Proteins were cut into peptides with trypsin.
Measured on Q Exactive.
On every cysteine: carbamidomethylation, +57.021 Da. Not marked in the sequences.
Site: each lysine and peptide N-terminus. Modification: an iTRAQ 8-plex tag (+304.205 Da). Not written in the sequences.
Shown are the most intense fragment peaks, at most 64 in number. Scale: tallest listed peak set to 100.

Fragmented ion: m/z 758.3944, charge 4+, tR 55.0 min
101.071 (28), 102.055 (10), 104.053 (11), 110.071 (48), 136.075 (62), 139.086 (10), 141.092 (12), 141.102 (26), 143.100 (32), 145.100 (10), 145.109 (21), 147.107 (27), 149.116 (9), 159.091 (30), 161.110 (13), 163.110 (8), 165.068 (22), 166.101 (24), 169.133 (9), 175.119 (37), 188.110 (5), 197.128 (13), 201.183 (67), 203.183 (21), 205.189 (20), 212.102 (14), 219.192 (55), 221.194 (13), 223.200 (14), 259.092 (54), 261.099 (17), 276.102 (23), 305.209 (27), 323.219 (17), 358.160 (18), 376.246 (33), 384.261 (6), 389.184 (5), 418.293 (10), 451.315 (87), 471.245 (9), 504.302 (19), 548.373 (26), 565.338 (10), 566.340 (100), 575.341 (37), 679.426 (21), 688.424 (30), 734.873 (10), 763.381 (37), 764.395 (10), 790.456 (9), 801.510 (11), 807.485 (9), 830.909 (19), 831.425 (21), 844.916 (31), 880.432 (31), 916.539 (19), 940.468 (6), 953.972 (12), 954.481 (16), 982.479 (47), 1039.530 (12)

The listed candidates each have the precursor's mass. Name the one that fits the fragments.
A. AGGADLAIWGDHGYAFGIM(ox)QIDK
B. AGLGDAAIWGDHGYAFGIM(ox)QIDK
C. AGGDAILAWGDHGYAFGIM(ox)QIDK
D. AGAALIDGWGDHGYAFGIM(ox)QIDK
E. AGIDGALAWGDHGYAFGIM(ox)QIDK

Option D.

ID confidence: 99%
Assigned peaks: 101.07 imm Q; 104.05 imm M; 110.07 imm H; 136.08 imm Y; 159.09 imm W; 305.21 whole tag; 376.25 b1; 389.18 internal IM(ox)Q; 451.32 y1; 504.30 b3; 566.34 y2; 575.34 b4; 679.43 y3; 688.42 b5; 734.87 b12^2; 763.38 b13^2; 790.46 y4-NH3; 801.51 b6; 807.49 y4; 844.92 b14^2; 880.43 b15^2; 916.54 b7; 953.97 b16^2; 954.48 b16^2 iso1; 982.48 b17^2